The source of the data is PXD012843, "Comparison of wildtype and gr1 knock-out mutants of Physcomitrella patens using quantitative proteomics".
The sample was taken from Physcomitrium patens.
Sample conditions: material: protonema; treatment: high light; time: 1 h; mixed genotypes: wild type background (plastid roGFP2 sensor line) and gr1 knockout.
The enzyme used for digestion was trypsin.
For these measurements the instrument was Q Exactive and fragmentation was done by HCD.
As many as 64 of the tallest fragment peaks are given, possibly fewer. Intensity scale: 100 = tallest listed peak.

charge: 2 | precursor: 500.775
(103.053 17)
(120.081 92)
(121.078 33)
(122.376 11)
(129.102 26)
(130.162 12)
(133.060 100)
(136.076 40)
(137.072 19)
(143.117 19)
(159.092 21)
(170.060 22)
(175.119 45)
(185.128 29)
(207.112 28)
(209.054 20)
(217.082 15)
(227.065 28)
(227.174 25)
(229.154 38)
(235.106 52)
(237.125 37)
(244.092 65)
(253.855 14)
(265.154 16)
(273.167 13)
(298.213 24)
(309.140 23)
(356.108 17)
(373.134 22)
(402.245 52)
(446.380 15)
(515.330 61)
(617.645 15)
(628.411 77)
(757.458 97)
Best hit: DQELINLR
Probability correct: 99%
Share of listed intensity explained: 38%
Protein match: Lipoxygenase (LOC112292817, A4ZFY7)
Residues: 240-247
Order taken from the database: D1-Q2, N6-L7
Assignments:
175.119 → y(1)
227.065 → b(2)-17
244.092 → b(2)
356.108 → b(3)-17
373.134 → b(3)
402.245 → y(3)
515.330 → y(4)
628.411 → y(5)
757.458 → y(6)